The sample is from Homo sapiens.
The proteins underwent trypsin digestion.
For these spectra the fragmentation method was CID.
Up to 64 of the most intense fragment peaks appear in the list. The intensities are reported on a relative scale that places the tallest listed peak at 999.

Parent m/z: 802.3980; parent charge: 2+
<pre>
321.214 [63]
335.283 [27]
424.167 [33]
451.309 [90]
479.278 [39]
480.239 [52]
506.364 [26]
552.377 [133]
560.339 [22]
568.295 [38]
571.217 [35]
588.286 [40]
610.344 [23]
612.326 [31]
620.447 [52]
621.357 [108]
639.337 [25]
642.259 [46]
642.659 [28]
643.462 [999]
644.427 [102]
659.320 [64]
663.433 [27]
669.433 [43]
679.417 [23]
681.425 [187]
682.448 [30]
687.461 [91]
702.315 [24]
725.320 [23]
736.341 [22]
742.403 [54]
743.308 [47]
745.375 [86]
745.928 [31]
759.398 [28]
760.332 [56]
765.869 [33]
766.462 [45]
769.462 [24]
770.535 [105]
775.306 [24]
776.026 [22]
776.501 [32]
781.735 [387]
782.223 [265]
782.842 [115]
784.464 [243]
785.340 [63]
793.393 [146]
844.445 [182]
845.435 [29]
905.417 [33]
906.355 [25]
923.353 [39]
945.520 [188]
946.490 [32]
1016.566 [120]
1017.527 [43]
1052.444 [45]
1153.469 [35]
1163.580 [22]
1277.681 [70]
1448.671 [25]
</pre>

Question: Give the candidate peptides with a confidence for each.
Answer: NPDGGFATYETK[TMTpro]
Certainty: 99%

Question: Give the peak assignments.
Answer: 451.309 y1, 552.377 y2, 571.217 b6-NH3, 639.337 y9^2, 642.259 b7-NH3, 681.425 y3, 743.308 b8-NH3, 745.375 y11^2, 760.332 b8, 793.393 p-H2O^2, 844.445 y4, 845.435 y4+i, 906.355 b9-NH3, 923.353 b9, 945.520 y5, 1016.566 y6, 1052.444 b10, 1153.469 b11, 1277.681 y9

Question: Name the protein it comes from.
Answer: Lanosterol synthase (LSS, P48449), residues 495 to 506.

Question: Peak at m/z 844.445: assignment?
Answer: m/z 844.445 represents y4, namely the last 4 residues (YETK), charge 1+.

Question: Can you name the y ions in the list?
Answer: y1, y2, y3, y4, y5, y6, y9 and y11.

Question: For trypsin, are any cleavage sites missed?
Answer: No.